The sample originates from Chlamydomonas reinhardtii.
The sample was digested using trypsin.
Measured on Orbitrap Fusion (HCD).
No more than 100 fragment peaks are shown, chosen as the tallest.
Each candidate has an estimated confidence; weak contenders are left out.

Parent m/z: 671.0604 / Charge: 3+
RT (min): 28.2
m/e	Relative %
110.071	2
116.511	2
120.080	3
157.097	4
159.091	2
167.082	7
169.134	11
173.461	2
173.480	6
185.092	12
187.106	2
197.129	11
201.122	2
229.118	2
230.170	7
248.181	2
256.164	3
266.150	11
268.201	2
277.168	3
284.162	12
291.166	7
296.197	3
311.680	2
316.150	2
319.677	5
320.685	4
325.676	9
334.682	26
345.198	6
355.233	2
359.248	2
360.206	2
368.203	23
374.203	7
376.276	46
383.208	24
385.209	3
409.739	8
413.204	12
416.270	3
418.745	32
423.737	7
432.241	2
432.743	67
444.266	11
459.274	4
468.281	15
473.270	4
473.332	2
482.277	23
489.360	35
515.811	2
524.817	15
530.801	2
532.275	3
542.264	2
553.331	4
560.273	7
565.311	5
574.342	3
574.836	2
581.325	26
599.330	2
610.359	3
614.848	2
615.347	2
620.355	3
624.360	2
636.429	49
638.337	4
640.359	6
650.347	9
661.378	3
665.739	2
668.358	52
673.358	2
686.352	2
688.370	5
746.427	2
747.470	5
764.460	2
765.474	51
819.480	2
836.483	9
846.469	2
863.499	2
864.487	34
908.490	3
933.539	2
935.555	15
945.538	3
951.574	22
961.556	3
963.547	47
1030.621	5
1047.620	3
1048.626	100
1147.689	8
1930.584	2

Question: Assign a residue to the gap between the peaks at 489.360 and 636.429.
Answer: The residue matching the gap of 147.069 is phenylalanine (F), residue mass 147.068.

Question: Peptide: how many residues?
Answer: The peptide has 14 residues.

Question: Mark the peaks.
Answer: 1048.626 y7+; 432.743 b6++; 668.358 b4+; 765.474 y4+; 636.429 y3+; 963.547 b7+; 376.276 y1+; 489.360 y2+; 864.487 b6+; 581.325 b3+; 334.682 b4++; 383.208 b5++; 482.277 b7++; 951.574 y6+; 935.555 a7+; 524.817 y7++; 185.092 int. SP; 284.162 int. SPV; 413.204 int. PSVE; 266.150 int. SPV-H2O; 169.134 int. PV-CO; 444.266 b2+; 197.129 int. PV; 650.347 b4-H2O+; 325.676 b4-H2O++; 836.483 a6+; 1147.689 y8+; 291.166 b3++; 230.170 cleaved tag; 560.273 int. PSVEF; 374.203 b5-H2O++; 423.737 b6-H2O++; 167.082 int. SP-H2O; 640.359 a4+; 345.198 b1+; 565.311 b9-H2O++; 1030.621 y7-H2O+; 688.370 b11++; 157.097 int. SP-CO; 473.270 b7-H2O++; 553.331 a3+; 945.538 b7-H2O+; 296.197 int. PVV; 120.080 imm. F; 416.270 a2+; 229.118 int. VE; 187.106 int. SV; 615.347 b10-H2O++ M+1; 846.469 b6-H2O+; 201.122 int. VE-CO; 316.150 int. SVE; 110.071 imm. H; 530.801 b8++; 359.248 y1-NH3+; 515.811 y7-H2O++; 614.848 b10-H2O++; 673.358 int. PSVEFI

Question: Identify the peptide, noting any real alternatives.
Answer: [TMT6plex]-DVHSPVVPSVEFIK[TMT6plex]
Confidence in the match: 0.99

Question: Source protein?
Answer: 5-methyltetrahydropteroyltriglutamate--homocysteine methyltransferase (Q39586), residues 706 to 719 (other genes whose proteins hold it: 1).

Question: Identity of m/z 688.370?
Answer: The peak at m/z 688.370 is b11++: the first 11 residues (DVHSPVVPSVE), charge 2+.

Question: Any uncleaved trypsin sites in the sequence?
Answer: None.